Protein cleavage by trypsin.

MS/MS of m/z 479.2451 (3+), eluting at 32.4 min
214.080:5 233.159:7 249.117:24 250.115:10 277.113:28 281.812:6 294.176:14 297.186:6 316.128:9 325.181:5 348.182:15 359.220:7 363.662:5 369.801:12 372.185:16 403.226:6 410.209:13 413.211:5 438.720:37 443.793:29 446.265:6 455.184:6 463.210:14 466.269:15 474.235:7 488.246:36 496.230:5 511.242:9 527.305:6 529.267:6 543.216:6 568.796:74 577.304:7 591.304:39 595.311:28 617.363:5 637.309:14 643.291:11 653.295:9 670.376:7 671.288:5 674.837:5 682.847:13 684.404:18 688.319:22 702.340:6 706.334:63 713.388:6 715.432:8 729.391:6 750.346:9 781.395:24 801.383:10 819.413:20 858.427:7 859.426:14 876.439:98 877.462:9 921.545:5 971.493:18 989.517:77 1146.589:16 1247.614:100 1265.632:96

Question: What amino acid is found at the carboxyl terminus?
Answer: Lysine, symbol K.

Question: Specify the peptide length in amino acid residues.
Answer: 13 residues long.

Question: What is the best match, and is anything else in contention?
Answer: AVEFLGLDKDNSK, 0.99

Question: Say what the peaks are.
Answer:
* 348.18 = y3
* 463.21 = y4
* 591.30 = y5
* 706.33 = y6
* 819.41 = y7
* 410.21 = y7^2+
* 876.44 = y8
* 438.72 = y8^2+
* 989.52 = y9
* 568.80 = y10^2+
* 1265.63 = y11
* 682.85 = y12^2+
* 688.32 = y6-18
* 858.43 = y8-18
* 971.49 = y9-18
* 1247.61 = y11-18

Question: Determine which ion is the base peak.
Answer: What appears at m/z 1247.614 is y11-18, namely the last 11 residues (EFLGLDKDNSK), charge 1+ after loss of water.

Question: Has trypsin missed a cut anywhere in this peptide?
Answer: Yes, 1: after K9.

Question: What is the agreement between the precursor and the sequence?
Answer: Theoretical m/z = 479.2524, thus error = -15.3 ppm.